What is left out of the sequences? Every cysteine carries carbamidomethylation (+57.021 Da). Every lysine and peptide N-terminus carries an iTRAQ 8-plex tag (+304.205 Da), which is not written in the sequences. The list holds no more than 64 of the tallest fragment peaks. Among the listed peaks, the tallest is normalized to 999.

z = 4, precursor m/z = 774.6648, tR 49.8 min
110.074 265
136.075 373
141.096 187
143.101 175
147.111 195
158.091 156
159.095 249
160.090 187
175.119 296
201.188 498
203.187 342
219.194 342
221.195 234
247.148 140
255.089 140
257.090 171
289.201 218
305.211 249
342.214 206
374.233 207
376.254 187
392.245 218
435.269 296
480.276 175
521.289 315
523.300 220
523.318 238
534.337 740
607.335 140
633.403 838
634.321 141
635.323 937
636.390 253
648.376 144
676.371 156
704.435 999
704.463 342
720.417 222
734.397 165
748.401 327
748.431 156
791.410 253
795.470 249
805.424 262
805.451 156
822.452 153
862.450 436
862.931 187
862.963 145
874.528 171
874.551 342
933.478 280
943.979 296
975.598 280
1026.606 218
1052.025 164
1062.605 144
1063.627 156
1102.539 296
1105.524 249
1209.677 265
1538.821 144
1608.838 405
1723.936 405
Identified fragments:
mz,ion
175.119,y_1 +R
435.269,y_3 +FL
534.337,y_4 +V
633.403,y_5 +V
704.435,y_6 +A
874.551,y_8 +VA
975.598,y_9 +T
1062.605,y_10 +S
1209.677,y_11 +F
392.245,b_1 +S
521.289,b_2 +E
635.323,b_3 +N
748.401,b_4 +L
805.424,b_5 +G
933.478,b_6 +Q
1105.524,b_8 +GD
1608.838,b_10 +KA
1723.936,b_11 +D
862.450,b_11²⁺
943.979,b_12²⁺ +Y
158.091,y_1-NH3
523.300,y_10-NH3²⁺
1052.025,b_14-H2O²⁺
1102.539,b_15-H2O²⁺
607.335,a_3
720.417,a_4
734.397,internal-DKAD
136.075,Y immonium
305.211,tag ion
Interpretation: SENLGQGDKADYFSTVAAVVFLR
How sure: 0.99
PTMs: only the fixed ones | Theoretical neutral mass: 3094.6549 Da | Precursor mass error: -8.0 ppm | Bonds covered: 18 of 22 | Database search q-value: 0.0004 | Source protein: Replication protein A 70 kDa DNA-binding subunit (Rpa1, Q8VEE4) | Location: 459-481

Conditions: The analysed material came from Mus musculus. Sample conditions: material: cultured fibroblast cells; time: 24 h treatment; medium: DMEM with 10% fetal bovine serum; mixed in run: normal NIH-3T3 and Ras-transformed NIH-3T3 cells treated with vehicle (DMSO), geldanamycin, PU-H71 or pochoxime A. Protease: trypsin. The mass spectrometer used for acquisition was TripleTOF 5600.